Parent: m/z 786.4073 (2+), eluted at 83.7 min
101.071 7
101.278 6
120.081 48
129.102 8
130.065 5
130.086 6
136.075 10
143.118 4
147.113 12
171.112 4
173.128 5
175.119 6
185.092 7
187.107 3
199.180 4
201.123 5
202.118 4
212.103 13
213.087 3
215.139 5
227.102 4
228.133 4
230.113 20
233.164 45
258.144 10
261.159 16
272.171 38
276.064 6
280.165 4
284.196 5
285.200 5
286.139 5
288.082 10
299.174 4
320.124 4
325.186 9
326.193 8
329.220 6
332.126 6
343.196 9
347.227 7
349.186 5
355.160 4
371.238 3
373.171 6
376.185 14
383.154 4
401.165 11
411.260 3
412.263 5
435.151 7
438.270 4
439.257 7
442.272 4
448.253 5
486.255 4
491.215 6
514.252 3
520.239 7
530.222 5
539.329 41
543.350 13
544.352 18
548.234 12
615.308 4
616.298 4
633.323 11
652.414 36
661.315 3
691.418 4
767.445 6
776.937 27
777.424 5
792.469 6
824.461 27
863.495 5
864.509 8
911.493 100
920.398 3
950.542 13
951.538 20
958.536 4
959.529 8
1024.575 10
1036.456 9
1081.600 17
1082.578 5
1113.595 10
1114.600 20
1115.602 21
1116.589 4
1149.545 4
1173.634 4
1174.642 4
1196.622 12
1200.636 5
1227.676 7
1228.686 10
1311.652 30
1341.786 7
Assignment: FLDDGISGDLPAVPR
Confidence: near certain, 99%
Modified residues: none | Calculated monoisotopic mass: 1570.7991 Da | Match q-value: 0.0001
Interpreted peaks: immonium F = 120.081; internal GI-CO = 143.118; internal GI = 171.112; internal IS-CO = 173.128; y1 = 175.119; internal IS = 201.123; a2 = 233.164; internal GIS = 258.144; b2 = 261.159; y2 = 272.171; internal DGI = 286.139; internal DDG = 288.082; y3 = 371.238; internal DGIS = 373.171; b3 = 376.185; internal LDDG = 401.165; y4 = 442.272; b4 = 491.215; a5 = 520.239; b5-H2O = 530.222; y5 = 539.329; b5 = 548.234; a6 = 633.323; y6 = 652.414; b6 = 661.315; y7 = 767.445; y8 = 824.461; y9 = 911.493; b9 = 920.398; y10 = 1024.575; y11 = 1081.600; y12 = 1196.622; y13 = 1311.652

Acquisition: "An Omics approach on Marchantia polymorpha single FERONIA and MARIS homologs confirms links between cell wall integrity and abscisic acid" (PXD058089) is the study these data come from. The sample was taken from Marchantia polymorpha. The sample: run type: fraction series; material: thallus with rhizoids; pooled conditions: Tak-1, Tak-2, Mpfer-1, Mpmri-1; extract: strong cation exchange fractionation; fraction: SCX fraction 5. Digestion was done with trypsin. Tandem mass spectra were obtained on Q Exactive Plus by means of HCD fragmentation.